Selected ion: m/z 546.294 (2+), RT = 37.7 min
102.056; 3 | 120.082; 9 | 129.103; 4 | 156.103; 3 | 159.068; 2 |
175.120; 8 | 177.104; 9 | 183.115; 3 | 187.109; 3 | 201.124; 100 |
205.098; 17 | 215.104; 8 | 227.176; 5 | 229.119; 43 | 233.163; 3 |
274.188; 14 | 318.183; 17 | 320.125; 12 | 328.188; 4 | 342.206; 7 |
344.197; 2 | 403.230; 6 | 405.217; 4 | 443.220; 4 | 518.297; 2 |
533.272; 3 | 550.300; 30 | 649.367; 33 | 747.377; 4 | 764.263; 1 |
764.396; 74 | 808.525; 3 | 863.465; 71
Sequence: DIVDVFEVR
Conf.: confident
Other contenders: none in contention
Mods: none | Molecular formula: C49H78N12O16 | Intensity explained: 81% | Bonds covered: 7 of 8 | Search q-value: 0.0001 | Order taken from the database: D1-I2
Assigned peaks:
102.056 Imm-E
120.082 Imm-F
175.120 y1
187.109 internal VD-CO
201.124 a2
215.104 internal VD
229.119 b2
274.188 y2
328.188 b3
403.230 y3
443.220 b4
533.272 y4-NH3
550.300 y4
649.367 y5
747.377 y6-NH3
764.396 y6
863.465 y7

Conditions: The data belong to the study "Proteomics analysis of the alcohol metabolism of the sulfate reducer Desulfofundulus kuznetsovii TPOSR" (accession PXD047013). Taxon: Desulfofundulus sp. TPOSR. For digestion, trypsin was used. The mass spectrometer used was Orbitrap Exploris 480, with HCD as the fragmentation method.